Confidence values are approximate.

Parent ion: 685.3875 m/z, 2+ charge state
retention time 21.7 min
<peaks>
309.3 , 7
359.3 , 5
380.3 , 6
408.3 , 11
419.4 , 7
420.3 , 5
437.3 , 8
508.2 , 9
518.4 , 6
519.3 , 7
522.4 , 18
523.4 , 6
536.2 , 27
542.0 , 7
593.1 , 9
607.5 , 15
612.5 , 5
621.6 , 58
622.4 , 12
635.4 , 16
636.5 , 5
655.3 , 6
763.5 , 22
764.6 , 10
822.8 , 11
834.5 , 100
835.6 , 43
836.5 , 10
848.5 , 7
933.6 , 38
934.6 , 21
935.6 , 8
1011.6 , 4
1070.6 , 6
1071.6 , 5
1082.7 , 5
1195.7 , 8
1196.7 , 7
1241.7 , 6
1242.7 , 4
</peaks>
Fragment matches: y3+ +AIR at 359.3, y4+ +Y at 522.4, y5+ +I at 635.4, y6+ +Q at 763.5, y7+ +A at 834.5, y8+ +V at 933.6, y9+ +H at 1070.6, y11++ +GG at 593.1, y12+ +G at 1241.7, y12++ at 621.6, b5+ at 437.3, b7+ +VA at 607.5, b9+ +QI at 848.5, b10+ +Y at 1011.6, b11+ +A at 1082.7, b12+ +I at 1195.7, b5-H2O+ at 419.4, b6-H2O+ at 518.4, b6-NH3+ at 519.3, a6+ at 508.2, b6+ or y9++ at 536.2, y4+ isotope at 523.4, y5+ isotope at 636.5, y6+ isotope at 764.6, y7+ isotope at 835.6, y8+ isotope at 934.6, y9+ isotope at 1071.6, b12+ isotope at 1196.7, y12+ isotope at 1242.7
Proposed peptides: {"KGGGHVAQIYAIR": "very high, 99%"}
Explained intensity: 85%
Bond coverage: 11 of 12
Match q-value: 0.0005
Termini: one end was not made by the enzyme

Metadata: Taxon: Homo sapiens. The proteins had been digested by trypsin. The measurements used LTQ Orbitrap Velos as the mass spectrometer and CID for fragmentation. The fragment scans are low resolution (about ±0.5 m/z).